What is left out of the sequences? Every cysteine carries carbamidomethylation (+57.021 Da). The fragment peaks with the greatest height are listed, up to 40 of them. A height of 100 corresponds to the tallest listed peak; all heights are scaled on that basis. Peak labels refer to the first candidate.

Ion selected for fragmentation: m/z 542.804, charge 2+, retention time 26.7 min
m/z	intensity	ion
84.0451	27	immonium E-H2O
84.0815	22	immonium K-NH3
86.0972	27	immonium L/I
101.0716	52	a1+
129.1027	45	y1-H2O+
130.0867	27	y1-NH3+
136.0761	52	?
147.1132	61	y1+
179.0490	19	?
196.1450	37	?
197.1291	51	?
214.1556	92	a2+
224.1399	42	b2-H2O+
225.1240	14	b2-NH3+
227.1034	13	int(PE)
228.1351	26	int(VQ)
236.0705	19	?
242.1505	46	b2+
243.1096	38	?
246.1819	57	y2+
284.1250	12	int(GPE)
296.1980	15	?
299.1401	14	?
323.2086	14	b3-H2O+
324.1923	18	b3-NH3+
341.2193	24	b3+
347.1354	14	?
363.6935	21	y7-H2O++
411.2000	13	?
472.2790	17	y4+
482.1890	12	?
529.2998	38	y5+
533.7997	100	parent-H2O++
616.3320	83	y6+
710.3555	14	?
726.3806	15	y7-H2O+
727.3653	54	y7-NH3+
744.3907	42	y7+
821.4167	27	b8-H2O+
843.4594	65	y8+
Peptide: QLVQSGPEVK (near certain, 99%)
Formula: C47H81N13O16 | Theoretical neutral mass: 1083.5924 Da | Matched intensity: 78% | From protein: Immunoglobulin heavy variable 1-58 (IGHV1-58, A0A0C4DH39) | Protein's organism: Homo sapiens | Precursor neutral mass: 1083.593 Da | Order not fixed by the main ion series: Q1-L2, P7-E8

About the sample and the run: The origin of the sample is Homo sapiens. Experimental condition: material: serum antibodies; clinical group: pemphigus; extract: desmoglein affinity column unbound fraction; method: LC-MS/MS, Q Exactive Plus. Note that fragmentation was by HCD.